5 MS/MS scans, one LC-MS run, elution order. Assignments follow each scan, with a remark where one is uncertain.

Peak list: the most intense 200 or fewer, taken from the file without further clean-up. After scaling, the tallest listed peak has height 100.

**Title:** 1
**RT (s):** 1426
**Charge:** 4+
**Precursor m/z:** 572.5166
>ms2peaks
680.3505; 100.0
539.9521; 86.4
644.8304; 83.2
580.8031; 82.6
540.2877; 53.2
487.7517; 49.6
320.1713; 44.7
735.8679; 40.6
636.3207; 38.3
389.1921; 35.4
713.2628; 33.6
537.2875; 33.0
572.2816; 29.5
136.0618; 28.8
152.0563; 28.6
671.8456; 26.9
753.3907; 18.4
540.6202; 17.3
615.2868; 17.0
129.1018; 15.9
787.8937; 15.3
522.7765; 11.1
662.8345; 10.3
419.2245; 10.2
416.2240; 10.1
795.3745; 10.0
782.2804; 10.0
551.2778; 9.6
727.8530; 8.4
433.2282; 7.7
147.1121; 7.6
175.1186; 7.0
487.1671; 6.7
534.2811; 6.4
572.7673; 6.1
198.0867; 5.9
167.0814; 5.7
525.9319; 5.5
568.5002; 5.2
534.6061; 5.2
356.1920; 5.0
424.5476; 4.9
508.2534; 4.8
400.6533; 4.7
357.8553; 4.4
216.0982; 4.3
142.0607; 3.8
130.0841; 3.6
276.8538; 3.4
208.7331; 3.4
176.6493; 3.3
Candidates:
1. RYS(ph)PESQAQSVHHQRPGSR: firm, 99%
Monoisotopic mass: 2286.0403 Da
Matched intensity: 61%
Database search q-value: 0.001
Precursor neutral mass: 2286.037 Da
Cleavage: one end was not made by the enzyme
Residues the ladder does not order: R1-Y2, P4-E5, H13-R15, P16-S18
Matched peaks:
m/z 175.1186: y1
m/z 198.0867: internal-SQ-H2O
m/z 216.0982: internal-SQ
m/z 320.1713: b2
m/z 389.1921: b3-H3PO4
m/z 400.6533: b6(2+)
m/z 416.2240: y4
m/z 419.2245: y7(2+)
m/z 487.1671: b3
m/z 487.7517: y8(2+)
m/z 537.2875: y9(2+)
m/z 580.8031: y10(2+)
m/z 615.2868: b5-H3PO4
m/z 636.3207: y11-NH3(2+)
m/z 644.8304: y11(2+)
m/z 671.8456: y12-NH3(2+)
m/z 680.3505: y12(2+)
m/z 713.2628: b5
m/z 735.8679: y13-NH3(2+)
m/z 782.2804: b6-H2O
m/z 787.8937: y14(2+)

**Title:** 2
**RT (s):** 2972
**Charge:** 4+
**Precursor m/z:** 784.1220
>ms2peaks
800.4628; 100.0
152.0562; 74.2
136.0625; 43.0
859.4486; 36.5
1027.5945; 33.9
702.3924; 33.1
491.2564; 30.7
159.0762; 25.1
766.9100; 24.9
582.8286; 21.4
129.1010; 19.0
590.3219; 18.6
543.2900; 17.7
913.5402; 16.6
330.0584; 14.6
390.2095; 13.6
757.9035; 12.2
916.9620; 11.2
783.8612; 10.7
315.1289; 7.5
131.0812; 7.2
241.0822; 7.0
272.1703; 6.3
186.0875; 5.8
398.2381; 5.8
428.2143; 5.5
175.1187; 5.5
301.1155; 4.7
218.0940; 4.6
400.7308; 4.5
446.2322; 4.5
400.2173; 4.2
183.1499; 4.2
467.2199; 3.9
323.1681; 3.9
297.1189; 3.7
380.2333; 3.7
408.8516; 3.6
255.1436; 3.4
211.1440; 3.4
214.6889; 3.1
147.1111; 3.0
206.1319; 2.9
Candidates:
1. TGSSLLKEEEEDGQEGS(ph)IHNLPLVTSQR: firm, 99%
Monoisotopic mass: 3132.4612 Da
Matched intensity: 63%
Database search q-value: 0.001
Precursor neutral mass: 3132.459 Da
Residues the ladder does not order: T1-G2, S3-L5, L6-I18, P22-L23, S26-Q27
Matched peaks:
m/z 131.0812: a2
m/z 159.0762: b2
m/z 175.1187: y1
m/z 183.1499: internal-LP-CO
m/z 186.0875: internal-GQ
m/z 211.1440: internal-LP
m/z 301.1155: internal-DGQ
m/z 315.1289: b4-H2O
m/z 390.2095: y3
m/z 400.2173: b8-NH3(2+)
m/z 400.7308: y7(2+)
m/z 428.2143: b5-H2O
m/z 446.2322: b5
m/z 491.2564: y4
m/z 582.8286: y10(2+)
m/z 590.3219: y5
m/z 702.3924: y13-H3PO4(2+)
m/z 766.9100: y14-H3PO4(2+)
m/z 800.4628: y7
m/z 859.4486: y16-H3PO4(2+)
m/z 913.5402: y8
m/z 916.9620: y17-H3PO4(2+)
m/z 1027.5945: y9

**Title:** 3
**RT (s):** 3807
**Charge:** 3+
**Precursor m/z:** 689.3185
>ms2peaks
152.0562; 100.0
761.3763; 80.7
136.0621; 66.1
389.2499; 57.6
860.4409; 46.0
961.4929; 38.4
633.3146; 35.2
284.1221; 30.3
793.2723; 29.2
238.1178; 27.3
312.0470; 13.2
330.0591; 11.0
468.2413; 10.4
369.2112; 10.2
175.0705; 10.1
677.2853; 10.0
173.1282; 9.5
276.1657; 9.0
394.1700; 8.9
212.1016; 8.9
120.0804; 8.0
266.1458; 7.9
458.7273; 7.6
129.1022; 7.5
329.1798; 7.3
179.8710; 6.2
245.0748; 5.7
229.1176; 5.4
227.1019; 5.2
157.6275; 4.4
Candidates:
1. SSS(ph)PAPADIAQTVQEDLRT: fair, 75%
2. SS(ph)SPAPADIAQTVQEDLRT: speculative, 5%
3. S(ph)SSPAPADIAQTVQEDLRT: speculative, 5%
Precursor neutral mass: 2064.934 Da
Matched peaks for the leading candidate:
m/z 175.0705: b2
m/z 229.1176: internal-DI
m/z 245.0748: internal-ED
m/z 276.1657: y2
m/z 284.1221: internal-PAD
m/z 329.1798: internal-QTV
m/z 389.2499: y3
m/z 468.2413: internal-PADIA
m/z 633.3146: y5
m/z 761.3763: y6
m/z 793.2723: b8
m/z 860.4409: y7
m/z 961.4929: y8

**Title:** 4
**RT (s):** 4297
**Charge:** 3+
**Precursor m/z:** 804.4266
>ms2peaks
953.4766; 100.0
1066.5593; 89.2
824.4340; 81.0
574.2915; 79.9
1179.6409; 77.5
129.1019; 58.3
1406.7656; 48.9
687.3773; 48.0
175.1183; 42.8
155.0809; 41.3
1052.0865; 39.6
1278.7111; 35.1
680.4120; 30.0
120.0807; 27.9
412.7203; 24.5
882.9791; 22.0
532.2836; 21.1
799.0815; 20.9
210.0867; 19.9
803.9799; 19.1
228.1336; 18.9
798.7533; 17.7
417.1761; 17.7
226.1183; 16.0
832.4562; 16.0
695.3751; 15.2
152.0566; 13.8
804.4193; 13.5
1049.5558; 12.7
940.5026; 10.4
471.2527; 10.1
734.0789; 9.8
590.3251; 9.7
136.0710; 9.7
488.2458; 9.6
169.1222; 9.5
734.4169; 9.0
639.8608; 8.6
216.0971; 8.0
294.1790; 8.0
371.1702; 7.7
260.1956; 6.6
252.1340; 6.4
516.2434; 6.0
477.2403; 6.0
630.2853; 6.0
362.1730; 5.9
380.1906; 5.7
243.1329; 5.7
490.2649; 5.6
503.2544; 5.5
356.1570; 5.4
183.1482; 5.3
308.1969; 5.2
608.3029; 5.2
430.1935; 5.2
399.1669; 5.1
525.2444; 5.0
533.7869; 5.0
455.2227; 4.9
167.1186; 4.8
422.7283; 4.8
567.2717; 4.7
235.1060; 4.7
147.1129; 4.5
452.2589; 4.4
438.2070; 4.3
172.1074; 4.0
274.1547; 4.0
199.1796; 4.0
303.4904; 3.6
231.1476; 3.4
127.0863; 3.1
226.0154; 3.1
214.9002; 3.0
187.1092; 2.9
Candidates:
1. (carb)-KFDVNTSAVQVLIEHIGNLDR: good, 90%
Monoisotopic mass: 2410.2605 Da
Matched intensity: 65%
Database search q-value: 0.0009
Precursor neutral mass: 2410.258 Da
Residues the ladder does not order: F2-N5, S7-V9, G17-D20
Matched peaks:
m/z 120.0807: imm. F
m/z 172.1074: b1
m/z 175.1183: y1
m/z 216.0971: internal-NT
m/z 228.1336: internal-VQ
m/z 243.1329: internal-IE
m/z 380.1906: internal-IEH
m/z 412.7203: y7(2+)
m/z 417.1761: b3-NH3
m/z 430.1935: internal-DVNT
m/z 477.2403: y8(2+)
m/z 503.2544: b9(2+)
m/z 516.2434: b4-NH3
m/z 533.7869: y9(2+)
m/z 574.2915: y5
m/z 590.3251: y10(2+)
m/z 608.3029: b11-NH3(2+)
m/z 630.2853: b5-NH3
m/z 639.8608: y11(2+)
m/z 687.3773: y6
m/z 695.3751: y12-NH3(2+)
m/z 798.7533: precursor-NH3(3+)
m/z 799.0815: precursor-NH3(3+)+i
m/z 804.4193: precursor(3+)
m/z 824.4340: y7
m/z 832.4562: y15(2+)
m/z 882.9791: y16(2+)
m/z 953.4766: y8
m/z 1066.5593: y9
m/z 1179.6409: y10
m/z 1278.7111: y11
m/z 1406.7656: y12

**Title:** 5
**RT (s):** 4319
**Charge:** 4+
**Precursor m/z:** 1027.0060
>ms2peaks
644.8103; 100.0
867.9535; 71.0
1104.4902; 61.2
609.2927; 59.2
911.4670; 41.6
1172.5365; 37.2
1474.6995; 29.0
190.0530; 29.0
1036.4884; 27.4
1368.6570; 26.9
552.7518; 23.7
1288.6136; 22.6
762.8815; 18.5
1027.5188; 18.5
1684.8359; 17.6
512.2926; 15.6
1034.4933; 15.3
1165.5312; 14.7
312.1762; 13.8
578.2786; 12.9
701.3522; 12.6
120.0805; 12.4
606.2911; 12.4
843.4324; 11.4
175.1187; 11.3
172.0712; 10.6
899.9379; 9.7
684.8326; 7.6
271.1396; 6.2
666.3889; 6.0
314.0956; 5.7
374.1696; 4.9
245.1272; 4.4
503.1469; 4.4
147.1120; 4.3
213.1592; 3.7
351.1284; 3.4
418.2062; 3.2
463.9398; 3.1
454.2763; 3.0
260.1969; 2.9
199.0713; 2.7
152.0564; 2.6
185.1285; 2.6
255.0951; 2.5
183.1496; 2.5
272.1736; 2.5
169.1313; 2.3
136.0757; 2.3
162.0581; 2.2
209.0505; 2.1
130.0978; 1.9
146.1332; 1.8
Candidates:
1. (carb)-QVFAENKDEIALVLFGTDGTDNPLSGGDQYQNITVHR: tentative, 40%
Precursor neutral mass: 4103.995 Da
Matched peaks:
m/z 120.0805: imm. F
m/z 136.0757: imm. Y
m/z 172.0712: b1
m/z 175.1187: y1
m/z 185.1285: internal-IA
m/z 213.1592: internal-LV
m/z 271.1396: b2
m/z 312.1762: y2
m/z 418.2062: b3
m/z 512.2926: y4
m/z 552.7518: b9(2+)
m/z 609.2927: b10(2+)
m/z 644.8103: b11(2+)
m/z 701.3522: b12(2+)
m/z 899.9379: y16(2+)
m/z 1036.4884: y19(2+)
m/z 1104.4902: b9
m/z 1288.6136: b11
m/z 1474.6995: y13
m/z 1684.8359: y15

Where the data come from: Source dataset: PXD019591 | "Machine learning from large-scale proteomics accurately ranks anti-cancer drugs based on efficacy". Organism: Homo sapiens. Proteolysis: trypsin. Data were collected on Q Exactive Plus.